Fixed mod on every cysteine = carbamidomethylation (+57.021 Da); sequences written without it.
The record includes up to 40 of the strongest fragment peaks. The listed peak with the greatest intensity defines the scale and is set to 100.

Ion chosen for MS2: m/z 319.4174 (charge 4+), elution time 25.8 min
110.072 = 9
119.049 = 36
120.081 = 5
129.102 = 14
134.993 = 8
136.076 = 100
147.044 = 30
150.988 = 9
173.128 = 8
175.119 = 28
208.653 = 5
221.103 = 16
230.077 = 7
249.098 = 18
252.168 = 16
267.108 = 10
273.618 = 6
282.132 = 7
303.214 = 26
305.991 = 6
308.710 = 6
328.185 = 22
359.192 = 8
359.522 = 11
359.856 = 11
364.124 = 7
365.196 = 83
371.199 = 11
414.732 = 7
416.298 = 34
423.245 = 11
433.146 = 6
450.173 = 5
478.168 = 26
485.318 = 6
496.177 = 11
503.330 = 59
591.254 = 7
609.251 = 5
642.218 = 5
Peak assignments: 175.119 (y1) | 303.214 (y2) | 416.298 (y3) | 208.653 (y3^2) | 503.330 (y4) | 252.168 (y4^2) | 308.710 (y5^2) | 423.245 (y7^2) | 328.185 (y8^3) | 371.199 (y9^3) | 485.318 (y4-18) | 414.732 (y7-17^2) | 642.218 (b5-17) | 230.077 (internal-DN) | 249.098 (internal-EH-18) | 267.108 (internal-EH) | 496.177 (internal-EHDN) | 110.072 (imm(H)) | 136.076 (imm(Y))
What it could be:
1. YEHDNISLKR, 99%
PTMs: none; Formula: C55H87N17O18; Mass error: -0.8 ppm; Explained intensity: 55%; Bond coverage: 8 of 9; From protein: U3 small nucleolar RNA-associated protein 4 homolog (UTP4, Q969X6); Taxon: Homo sapiens; Measured neutral mass: 1273.640 Da; Stretches of unproven order: D4-N5

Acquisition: Species of origin: Homo sapiens. Frag. method: HCD.